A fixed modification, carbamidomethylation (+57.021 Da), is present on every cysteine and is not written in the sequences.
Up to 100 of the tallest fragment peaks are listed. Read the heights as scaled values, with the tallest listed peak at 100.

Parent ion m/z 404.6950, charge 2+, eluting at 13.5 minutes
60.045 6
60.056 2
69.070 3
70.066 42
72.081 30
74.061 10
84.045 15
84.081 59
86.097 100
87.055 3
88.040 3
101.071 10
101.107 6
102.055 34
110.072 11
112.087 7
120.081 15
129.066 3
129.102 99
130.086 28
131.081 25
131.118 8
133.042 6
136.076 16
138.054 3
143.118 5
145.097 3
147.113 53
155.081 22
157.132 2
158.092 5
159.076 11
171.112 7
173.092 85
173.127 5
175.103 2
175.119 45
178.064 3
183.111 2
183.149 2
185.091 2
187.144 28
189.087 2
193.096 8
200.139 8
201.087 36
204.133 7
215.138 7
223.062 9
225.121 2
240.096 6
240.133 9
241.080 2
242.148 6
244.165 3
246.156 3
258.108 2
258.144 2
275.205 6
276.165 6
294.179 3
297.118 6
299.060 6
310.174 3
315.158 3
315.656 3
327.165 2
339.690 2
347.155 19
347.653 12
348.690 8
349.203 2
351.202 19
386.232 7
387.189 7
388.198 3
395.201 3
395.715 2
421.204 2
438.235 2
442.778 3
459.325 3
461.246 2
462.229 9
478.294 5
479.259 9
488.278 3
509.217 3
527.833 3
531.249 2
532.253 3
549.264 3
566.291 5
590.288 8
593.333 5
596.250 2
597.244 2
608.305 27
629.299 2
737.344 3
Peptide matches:
#1 AEEQGFK (99%)
PTMs: none; Molecular formula: C35H53N9O13; Monoisotopic mass: 807.3763 Da; Cleavages seen: 6 of 6; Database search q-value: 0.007; Measured neutral mass: 807.375 Da; Stretches of unproven order: none
Fragment matches: 84.045: E-18 immonium | 84.081: K-17 immonium | 101.071: Q immonium | 101.107: K immonium | 102.055: E immonium | 120.081: F immonium | 129.102: y_1-18 | 130.086: y_1-17 | 147.113: y_1 | 173.092: a_2 | 201.087: b_2 | 240.133: y_4^2 | 294.179: y_2 | 351.202: y_3 | 461.246: y_4-18 | 462.229: y_4-17 | 479.259: y_4 | 590.288: y_5-18 | 608.305: y_5 | 737.344: y_6

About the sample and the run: The sample was digested using trypsin.